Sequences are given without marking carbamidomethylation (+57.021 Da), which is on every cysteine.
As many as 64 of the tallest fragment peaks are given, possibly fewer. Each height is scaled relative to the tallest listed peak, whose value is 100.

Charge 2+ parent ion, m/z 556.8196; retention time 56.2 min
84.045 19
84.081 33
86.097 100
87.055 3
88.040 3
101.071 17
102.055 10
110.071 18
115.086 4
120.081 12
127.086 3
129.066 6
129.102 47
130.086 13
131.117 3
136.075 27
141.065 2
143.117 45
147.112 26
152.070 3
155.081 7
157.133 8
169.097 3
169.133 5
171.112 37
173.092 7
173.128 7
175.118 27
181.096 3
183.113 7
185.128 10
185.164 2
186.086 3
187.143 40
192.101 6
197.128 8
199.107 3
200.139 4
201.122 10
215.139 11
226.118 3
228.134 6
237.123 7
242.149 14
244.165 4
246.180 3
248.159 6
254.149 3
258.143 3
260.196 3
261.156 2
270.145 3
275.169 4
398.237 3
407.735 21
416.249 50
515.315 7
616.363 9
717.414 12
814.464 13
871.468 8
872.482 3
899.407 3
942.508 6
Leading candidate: GLAGPTTVPATK (99%)
Modified residues: none
Chemical formula: C49H85N13O16
Monoisotopic mass: 1111.6237 Da
Mass error: +0.8 ppm
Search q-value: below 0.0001
Protein match: Protein bassoon (Bsn, O88737)
Species: Mus musculus
Measured neutral mass: 1111.625 Da
Order not shown by the fragments: G1-L2, P9-A10
Marked peaks: {"imm. K-NH3": 84.081, "imm. L/I": 86.097, "internal AG-CO": 101.071, "internal GP-CO": 127.086, "internal AG": 129.066, "y1-H2O": 129.102, "y1-NH3": 130.086, "a2": 143.117, "y1": 147.112, "internal GP": 155.081, "internal LA-CO": 157.133, "internal PA": 169.097, "internal VP-CO": 169.133, "b2": 171.112, "internal AT": 173.092, "internal TV-CO": 173.128, "internal PT-H2O": 181.096, "internal TV-H2O": 183.113, "internal LA": 185.128, "internal VP": 197.128, "internal PT": 199.107, "internal TV": 201.122, "internal AGP": 226.118, "b3": 242.149, "y2": 248.159, "internal PAT": 270.145, "y4-H2O": 398.237, "y8²⁺": 407.735, "y4": 416.249, "y5": 515.315, "y6": 616.363, "y7": 717.414, "y8": 814.464}

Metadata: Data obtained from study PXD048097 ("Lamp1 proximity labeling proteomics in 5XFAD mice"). The sample analysed here came from Mus musculus. Conditions of this sample: treatment: proximity labeling with Lamp1 bait. Digestion: trypsin. These are HCD spectra acquired on Q Exactive.